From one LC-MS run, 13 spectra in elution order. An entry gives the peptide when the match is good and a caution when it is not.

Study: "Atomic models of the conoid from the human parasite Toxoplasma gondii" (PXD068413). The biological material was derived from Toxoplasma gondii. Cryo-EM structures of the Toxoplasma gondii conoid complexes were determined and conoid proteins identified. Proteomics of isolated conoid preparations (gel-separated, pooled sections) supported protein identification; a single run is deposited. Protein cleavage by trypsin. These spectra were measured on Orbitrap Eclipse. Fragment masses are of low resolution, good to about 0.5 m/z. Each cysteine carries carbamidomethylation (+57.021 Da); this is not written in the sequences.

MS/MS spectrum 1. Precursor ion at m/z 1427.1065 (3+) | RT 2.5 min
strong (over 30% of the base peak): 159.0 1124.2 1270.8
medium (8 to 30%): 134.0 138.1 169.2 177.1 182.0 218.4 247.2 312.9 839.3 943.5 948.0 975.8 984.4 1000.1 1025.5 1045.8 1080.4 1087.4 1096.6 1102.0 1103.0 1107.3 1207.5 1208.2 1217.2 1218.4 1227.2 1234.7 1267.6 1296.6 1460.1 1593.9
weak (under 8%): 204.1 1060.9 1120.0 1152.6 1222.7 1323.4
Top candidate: unassigned
Neutral mass: 4278.298 Da

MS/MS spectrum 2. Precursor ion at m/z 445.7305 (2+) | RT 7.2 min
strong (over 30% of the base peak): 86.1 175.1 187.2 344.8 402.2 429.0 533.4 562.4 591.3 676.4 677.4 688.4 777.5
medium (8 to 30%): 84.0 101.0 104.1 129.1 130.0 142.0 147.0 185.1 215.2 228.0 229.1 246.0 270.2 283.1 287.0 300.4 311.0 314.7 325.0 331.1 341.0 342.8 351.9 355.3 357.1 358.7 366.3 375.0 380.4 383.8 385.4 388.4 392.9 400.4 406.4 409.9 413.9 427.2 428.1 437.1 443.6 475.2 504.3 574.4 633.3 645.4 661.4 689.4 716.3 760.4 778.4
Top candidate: no confident match
Neutral mass: 889.446 Da

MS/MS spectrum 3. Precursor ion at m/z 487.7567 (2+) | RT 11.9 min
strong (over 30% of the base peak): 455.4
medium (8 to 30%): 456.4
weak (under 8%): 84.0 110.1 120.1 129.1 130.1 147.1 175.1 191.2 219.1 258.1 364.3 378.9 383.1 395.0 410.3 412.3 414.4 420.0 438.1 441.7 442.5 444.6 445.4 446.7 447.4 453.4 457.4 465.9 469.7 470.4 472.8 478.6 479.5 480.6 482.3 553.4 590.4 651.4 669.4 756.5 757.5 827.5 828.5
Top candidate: FASSHAVQK
Confidence: probable, 85%
PTMs: none
Monoisotopic mass: 973.4981 Da
Bonds covered: 3 of 8
Neutral mass: 973.499 Da
Fragment matches: 129.1 [y(1)-H2O], 147.1 [y(1)], 191.2 [a(2)], 219.1 [b(2)], 414.4 [y(8)^2+], 756.5 [y(7)], 757.5 [y(7) isotope]

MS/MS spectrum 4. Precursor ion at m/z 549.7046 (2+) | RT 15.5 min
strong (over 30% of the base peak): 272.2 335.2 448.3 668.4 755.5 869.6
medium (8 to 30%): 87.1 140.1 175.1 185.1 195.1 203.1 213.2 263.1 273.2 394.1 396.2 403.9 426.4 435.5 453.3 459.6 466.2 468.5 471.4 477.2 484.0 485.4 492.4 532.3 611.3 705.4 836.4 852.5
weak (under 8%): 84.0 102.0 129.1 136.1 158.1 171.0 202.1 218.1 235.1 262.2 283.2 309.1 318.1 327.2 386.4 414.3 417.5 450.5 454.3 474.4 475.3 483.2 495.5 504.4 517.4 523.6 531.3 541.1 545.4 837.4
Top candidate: unassigned
Neutral mass: 1097.395 Da

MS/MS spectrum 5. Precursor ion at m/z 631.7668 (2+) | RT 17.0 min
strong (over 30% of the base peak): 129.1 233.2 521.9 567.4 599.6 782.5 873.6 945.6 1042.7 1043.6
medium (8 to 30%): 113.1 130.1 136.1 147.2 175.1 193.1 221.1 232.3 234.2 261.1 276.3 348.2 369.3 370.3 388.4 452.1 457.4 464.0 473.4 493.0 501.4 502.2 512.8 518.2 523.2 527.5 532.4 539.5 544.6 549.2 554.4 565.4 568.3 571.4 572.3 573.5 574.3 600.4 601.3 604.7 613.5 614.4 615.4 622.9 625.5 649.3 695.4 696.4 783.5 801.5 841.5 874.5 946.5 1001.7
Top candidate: unidentified
Neutral mass: 1261.519 Da

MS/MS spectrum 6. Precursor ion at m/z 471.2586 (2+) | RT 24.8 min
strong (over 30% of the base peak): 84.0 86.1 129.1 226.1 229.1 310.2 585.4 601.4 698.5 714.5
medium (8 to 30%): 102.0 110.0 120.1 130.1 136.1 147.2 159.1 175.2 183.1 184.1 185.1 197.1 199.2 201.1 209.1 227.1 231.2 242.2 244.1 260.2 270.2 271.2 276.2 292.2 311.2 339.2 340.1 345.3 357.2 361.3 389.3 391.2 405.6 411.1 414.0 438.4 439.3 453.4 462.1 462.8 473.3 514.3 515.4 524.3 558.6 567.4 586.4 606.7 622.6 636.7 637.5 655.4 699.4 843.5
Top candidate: DKLAGFYK
Confidence: probable, 95%
PTMs: none
Monoisotopic mass: 940.5018 Da
Bonds covered: 6 of 7
Neutral mass: 940.503 Da
Fragment matches: 86.1 [imm. L/I], 120.1 [imm. F], 129.1 [y(1)-H2O], 136.1 [imm. Y], 147.2 [y(1)], 226.1 [b(2)-H2O], 244.1 [b(2)], 292.2 [y(2)-H2O], 310.2 [y(2)], 339.2 [b(3)-H2O], 357.2 [b(3)], 414.0 [y(7)^2+], 439.3 [y(3)-H2O], 514.3 [y(4)], 515.4 [y(4) isotope], 585.4 [y(5)], 586.4 [y(5) isotope], 698.5 [y(6)], 699.4 [y(6) isotope]

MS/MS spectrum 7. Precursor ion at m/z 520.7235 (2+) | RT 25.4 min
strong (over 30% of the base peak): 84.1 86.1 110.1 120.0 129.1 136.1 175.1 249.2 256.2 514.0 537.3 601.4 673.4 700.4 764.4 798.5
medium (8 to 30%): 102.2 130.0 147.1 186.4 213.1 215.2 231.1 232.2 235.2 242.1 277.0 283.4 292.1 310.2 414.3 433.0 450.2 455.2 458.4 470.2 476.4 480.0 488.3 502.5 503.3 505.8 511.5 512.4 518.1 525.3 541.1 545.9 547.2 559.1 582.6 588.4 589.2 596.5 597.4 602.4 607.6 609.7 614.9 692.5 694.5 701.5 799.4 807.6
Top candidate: EFYSGM[Oxidation]YK
Confidence: probable, 85%
PTMs: oxidation on M6
Monoisotopic mass: 1039.4321 Da
Bonds covered: 5 of 7
Neutral mass: 1039.432 Da
Fragment matches: 102.2 [a(1)], 120.0 [imm. F], 129.1 [y(1)-H2O], 136.1 [imm. Y], 147.1 [y(1)], 249.2 [a(2)], 277.0 [b(2)], 292.1 [y(2)-H2O or y(5)-H2O^2+], 310.2 [y(2)], 514.0 [y(4)], 601.4 [y(5)], 602.4 [y(5) isotope], 764.4 [y(6)]

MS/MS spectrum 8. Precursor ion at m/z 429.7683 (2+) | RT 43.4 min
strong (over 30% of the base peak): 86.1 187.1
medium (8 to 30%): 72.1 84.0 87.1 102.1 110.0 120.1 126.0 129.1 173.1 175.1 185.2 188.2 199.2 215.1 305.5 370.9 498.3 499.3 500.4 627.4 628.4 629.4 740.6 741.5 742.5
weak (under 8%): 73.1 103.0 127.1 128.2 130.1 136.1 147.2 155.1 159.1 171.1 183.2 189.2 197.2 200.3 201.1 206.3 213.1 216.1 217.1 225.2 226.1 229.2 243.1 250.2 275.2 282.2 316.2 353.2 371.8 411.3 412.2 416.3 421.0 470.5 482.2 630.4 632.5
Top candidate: unknown
Neutral mass: 857.522 Da

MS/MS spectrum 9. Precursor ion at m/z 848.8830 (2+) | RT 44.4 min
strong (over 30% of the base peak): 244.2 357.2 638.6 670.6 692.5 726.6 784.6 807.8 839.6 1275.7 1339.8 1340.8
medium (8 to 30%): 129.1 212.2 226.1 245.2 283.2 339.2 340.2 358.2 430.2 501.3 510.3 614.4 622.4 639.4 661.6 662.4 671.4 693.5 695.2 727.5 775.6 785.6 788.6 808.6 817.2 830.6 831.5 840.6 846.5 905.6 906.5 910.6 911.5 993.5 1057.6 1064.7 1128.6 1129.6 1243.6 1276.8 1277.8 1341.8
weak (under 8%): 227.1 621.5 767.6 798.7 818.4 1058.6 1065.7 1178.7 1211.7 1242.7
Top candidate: unassigned
Neutral mass: 1695.751 Da

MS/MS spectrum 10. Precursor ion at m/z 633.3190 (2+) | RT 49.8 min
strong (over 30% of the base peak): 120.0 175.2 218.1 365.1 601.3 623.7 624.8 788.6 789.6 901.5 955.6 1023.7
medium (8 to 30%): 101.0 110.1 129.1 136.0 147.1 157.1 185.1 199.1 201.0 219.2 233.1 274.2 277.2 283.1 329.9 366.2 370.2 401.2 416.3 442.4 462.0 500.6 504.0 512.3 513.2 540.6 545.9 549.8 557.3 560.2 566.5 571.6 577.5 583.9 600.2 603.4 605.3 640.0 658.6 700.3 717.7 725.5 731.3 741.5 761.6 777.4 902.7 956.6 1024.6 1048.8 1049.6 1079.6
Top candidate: GCFLGQEVVTR
Confidence: probable, 95%
PTMs: only the fixed ones
Monoisotopic mass: 1264.6234 Da
Bonds covered: 6 of 10
Neutral mass: 1264.623 Da
Fragment matches: 120.0 [imm. F], 175.2 [y(1)], 218.1 [b(2)], 365.1 [b(3)], 603.4 [y(5)], 624.8 [parent-H2O^2+], 731.3 [y(6)], 788.6 [y(7)], 789.6 [y(7) isotope], 901.5 [y(8)], 902.7 [y(8) isotope], 1048.8 [y(9)], 1049.6 [y(9) isotope]

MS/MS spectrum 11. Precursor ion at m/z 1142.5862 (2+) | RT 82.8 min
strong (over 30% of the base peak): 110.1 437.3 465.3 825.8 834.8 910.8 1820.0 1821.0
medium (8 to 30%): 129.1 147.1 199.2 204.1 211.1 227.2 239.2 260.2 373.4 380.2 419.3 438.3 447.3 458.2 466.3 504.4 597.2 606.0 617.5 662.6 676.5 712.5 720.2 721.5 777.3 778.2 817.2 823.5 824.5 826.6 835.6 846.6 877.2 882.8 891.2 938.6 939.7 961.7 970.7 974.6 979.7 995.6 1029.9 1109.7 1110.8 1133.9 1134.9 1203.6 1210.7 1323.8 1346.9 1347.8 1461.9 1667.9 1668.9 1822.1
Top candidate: no peptide assigned
Neutral mass: 2283.158 Da

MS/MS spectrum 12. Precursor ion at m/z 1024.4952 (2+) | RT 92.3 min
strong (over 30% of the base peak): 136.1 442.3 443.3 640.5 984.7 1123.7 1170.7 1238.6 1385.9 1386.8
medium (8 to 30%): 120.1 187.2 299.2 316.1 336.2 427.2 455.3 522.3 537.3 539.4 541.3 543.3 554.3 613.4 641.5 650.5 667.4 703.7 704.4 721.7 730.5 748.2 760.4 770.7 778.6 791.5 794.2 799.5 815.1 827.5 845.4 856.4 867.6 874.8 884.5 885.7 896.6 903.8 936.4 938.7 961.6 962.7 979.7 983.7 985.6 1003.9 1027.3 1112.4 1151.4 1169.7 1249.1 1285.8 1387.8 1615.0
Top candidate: no reliable match
Neutral mass: 2046.976 Da

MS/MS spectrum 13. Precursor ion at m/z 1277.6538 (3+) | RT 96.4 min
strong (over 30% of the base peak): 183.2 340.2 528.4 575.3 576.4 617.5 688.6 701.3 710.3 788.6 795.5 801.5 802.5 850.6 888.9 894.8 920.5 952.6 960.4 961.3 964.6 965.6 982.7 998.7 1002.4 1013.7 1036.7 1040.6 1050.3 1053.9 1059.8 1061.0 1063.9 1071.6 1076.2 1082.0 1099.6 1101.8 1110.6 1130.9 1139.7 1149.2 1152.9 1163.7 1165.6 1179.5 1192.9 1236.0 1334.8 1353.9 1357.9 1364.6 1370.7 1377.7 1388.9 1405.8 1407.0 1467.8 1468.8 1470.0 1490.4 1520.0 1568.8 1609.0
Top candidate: no reliable match
Neutral mass: 3829.940 Da